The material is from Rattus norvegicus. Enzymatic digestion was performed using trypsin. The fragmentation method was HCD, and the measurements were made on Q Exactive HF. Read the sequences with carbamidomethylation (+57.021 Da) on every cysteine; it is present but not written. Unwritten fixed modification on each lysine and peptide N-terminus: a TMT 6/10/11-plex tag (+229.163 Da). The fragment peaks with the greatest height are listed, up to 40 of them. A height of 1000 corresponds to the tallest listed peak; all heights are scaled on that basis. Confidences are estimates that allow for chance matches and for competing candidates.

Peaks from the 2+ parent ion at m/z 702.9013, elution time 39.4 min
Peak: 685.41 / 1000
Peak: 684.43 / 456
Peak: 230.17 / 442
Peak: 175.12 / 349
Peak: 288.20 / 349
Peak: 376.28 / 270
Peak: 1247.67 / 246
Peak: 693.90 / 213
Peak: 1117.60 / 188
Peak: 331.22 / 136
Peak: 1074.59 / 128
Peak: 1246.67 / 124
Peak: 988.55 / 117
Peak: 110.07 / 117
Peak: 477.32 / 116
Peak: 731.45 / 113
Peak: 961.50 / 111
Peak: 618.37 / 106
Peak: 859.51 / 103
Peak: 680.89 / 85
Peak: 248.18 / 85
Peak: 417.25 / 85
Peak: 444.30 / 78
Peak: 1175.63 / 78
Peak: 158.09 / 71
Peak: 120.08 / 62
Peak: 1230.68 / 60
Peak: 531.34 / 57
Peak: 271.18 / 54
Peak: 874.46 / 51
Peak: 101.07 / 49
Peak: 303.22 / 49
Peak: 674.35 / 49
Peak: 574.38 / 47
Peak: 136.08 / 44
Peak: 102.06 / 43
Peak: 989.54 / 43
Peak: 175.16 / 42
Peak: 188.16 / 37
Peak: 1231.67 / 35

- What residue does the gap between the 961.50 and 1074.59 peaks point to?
  gap=113.09; residue=leucine or isoleucine (L/I); residue mass=113.08

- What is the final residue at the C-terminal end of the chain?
  Arginine, symbol R.

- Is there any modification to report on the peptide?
  No, none to report.

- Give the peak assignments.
  tag ion 230.17; y1 175.12; y2 288.20; p-H2O²⁺ 693.90; b8 1117.60; b1 331.22; y9 1074.59; b7 988.55; b5 731.45; y8 961.50; b4 618.37; b6 859.51; y3 417.25; b2 444.30; y1-NH3 158.09; b9 1230.68; b3 531.34; y2-NH3 271.18; y7 874.46; Imm-Q 101.07; a1 303.22; y5 674.35; Imm-E 102.06

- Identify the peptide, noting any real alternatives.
  TLSSLQEELR [secure, 99%]